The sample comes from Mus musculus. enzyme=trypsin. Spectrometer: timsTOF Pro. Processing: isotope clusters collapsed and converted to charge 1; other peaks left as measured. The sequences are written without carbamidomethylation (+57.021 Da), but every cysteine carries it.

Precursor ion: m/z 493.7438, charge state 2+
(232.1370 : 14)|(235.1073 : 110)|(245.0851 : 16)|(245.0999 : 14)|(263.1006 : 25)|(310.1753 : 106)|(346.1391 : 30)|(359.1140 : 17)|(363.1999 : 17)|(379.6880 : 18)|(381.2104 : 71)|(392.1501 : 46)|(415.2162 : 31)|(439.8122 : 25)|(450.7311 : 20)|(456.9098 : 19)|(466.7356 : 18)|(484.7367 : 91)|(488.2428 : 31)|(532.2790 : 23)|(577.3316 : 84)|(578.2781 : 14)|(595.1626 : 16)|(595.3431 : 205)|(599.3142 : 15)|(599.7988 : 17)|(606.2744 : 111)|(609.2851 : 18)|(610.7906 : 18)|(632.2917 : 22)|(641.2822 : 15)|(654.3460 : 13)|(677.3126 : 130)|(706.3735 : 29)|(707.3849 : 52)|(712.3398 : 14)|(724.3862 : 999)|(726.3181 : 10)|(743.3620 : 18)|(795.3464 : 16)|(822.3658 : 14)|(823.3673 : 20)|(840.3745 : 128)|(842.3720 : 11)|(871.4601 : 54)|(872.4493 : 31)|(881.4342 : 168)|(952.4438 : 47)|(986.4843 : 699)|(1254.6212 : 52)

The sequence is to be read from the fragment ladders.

Since the precursor at m/z 493.7438 has charge 2+, its neutral mass is 985.473 Da.

y ladder (C-terminus first), start = water + proton (19.018):
y2 310.1753: +291.1575 = tentatively K + Y, order unknown
y3 381.2104: +71.0351 = A
y? 595.3431: +214.1327 = tentatively L/I + T, order unknown
y? 724.3862: +129.0431 = E
y? 871.4601: +147.0739 = F
The gap from the last y ion to the whole peptide (MH+) is 115.02, which corresponds to D

Reading from the N-terminal end, the b series starts at a proton (1.007):
b2 263.1006: +262.0933 = tentatively D + F, or M + M, order unknown
b? 606.2744: +343.1738 = a gap (residues unknown)
b? 677.3126: +71.0382 = A
b? 840.3745: +163.0619 = Y
From the final b ion to the full peptide (MH+, water subtracted): 128.10 = K

Result: DFE<gap 214.1327>AYK, incomplete where a mass is shown.

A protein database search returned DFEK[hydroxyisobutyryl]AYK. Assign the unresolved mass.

214.1327: K[hydroxyisobutyryl], 214.132 by calculation
Calculated mass 985.476 Da; observed 985.473 Da.

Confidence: high
Peak labels:
ion	m/z
y5	724.3862
prec	986.4843
y4	595.3431
b5	677.3126
b6	840.3745
b4	606.2744
a2	235.1073
y2	310.1753
prec-18^2+	484.7367
y4-18	577.3316
y3	381.2104
y6	871.4601
int EK[hydroxyisobutyryl]A	415.2162
y5-18	706.3735
b2	263.1006
y3-18	363.1999
a4	578.2781
b6-18	822.3658